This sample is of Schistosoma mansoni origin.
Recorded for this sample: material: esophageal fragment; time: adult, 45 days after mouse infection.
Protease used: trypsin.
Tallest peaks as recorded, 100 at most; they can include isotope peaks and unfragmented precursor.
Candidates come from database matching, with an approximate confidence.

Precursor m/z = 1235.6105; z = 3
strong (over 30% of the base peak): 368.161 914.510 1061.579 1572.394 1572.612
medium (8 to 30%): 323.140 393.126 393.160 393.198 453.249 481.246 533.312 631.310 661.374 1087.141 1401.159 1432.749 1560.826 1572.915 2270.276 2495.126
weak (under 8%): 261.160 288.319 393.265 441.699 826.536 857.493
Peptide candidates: {"GYFIQPTVFADVSDEMC[+57.0215]IAKEEIFGPVQC[+57.0215]ILK": "90%"}
Precursor error: +3.3 ppm | Cleavages seen: 9 of 31 | Measured neutral mass: 3703.810 Da | Order taken from the database: G1-F3, Q5-A19, E21-I23, P26-V27, C29-K32
Assigned peaks: 368.161 [b3], 914.510 [y8], 1061.579 [y9], 533.312 [y4], 631.310 [int(PTVFAD)], 453.249 [a4], 1560.826 [y13], 481.246 [b4], 1432.749 [y12], 661.374 [y5], 857.493 [y7], 261.160 [int(FI)]